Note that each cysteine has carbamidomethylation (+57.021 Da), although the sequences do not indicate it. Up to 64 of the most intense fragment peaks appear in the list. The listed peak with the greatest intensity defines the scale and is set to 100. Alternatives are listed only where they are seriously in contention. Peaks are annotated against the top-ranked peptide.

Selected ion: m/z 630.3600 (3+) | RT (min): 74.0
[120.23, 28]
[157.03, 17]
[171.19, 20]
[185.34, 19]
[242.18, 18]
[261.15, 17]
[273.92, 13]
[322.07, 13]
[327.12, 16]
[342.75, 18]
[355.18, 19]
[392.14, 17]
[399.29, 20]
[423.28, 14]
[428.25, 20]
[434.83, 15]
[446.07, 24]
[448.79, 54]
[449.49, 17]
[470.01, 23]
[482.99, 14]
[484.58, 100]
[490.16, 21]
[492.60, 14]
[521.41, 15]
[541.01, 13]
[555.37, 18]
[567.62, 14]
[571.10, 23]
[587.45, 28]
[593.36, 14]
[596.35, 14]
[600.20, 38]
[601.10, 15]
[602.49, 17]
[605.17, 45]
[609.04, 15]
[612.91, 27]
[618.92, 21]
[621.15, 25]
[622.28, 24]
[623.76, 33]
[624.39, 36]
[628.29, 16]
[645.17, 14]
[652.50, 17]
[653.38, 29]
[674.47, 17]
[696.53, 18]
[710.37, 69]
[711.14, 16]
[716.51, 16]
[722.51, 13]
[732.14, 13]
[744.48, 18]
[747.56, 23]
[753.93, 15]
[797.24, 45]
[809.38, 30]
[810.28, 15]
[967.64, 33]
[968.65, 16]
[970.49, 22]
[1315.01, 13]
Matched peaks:
  490.16 y5+
  653.38 y6+
  710.37 y7+
  809.38 y8+
  587.45 b5+
  342.75 b6++
  797.24 b7+
  399.29 b7++
  448.79 b8++
  967.64 b9+
  484.58 b9++
  541.01 b10++
  618.92 b12++
  327.12 b3+ or y6++
  624.39 p-H2O+++
  810.28 y8+ isotope
  968.65 b9+ isotope
Interpretation: ARVPYPIVALVGYTNAGK [confident]
Molecular formula: C88H141N23O23 | Monoisotopic mass: 1888.0571 Da | Mass error: +0.6 ppm | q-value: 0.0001 | Protein match: GTPase HflX (hflX, A0A2N9AQC5) | Protein's organism: Methylorubrum extorquens | Observed mass: 1888.058 Da | Order not shown by the fragments: A1-Y5, T14-K18

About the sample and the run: Sample origin: Methylorubrum extorquens PA1. Protease for the digest: trypsin. The peptide ions were fragmented by HCD; the mass spectrometer was Orbitrap Fusion. Fragment tolerance: 0.5 m/z.